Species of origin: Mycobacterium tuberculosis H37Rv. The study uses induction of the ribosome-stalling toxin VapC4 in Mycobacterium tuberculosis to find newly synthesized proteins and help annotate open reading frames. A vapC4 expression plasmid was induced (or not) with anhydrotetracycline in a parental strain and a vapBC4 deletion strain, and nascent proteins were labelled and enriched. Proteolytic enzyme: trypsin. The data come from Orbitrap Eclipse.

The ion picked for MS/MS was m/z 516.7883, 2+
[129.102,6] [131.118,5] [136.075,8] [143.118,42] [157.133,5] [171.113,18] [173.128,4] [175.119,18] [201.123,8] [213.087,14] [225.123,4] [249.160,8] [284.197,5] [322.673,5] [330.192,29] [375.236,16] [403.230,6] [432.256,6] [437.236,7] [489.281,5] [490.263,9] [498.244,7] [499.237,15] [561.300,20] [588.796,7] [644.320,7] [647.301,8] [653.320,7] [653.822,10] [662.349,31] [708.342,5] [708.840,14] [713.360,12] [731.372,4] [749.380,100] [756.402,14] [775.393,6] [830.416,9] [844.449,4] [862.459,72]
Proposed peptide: AVISTADSLR
Reliability: very high, 99%
Runners-up: none
Elemental formula: C43H77N13O16
Monoisotopic mass: 1031.5611 Da
Precursor error: +0.9 ppm
Intensity explained: 62%
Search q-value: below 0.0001
From protein: Serine--tRNA ligase (serS, P9WFT7)
Location: 40-49
Organism: Mycobacterium tuberculosis
Fragment ions: y1 175.119 | y3 375.236 | y4 490.263 | y5 561.300 | y6 662.349 | y7 749.380 | y8 862.459 | b2 171.113 | b3 284.197 | y6-H2O²⁺ 322.673 | y7-H2O 731.372 | y8-H2O 844.449 | a2 143.118 | internal-IS-CO 173.128 | internal-IS 201.123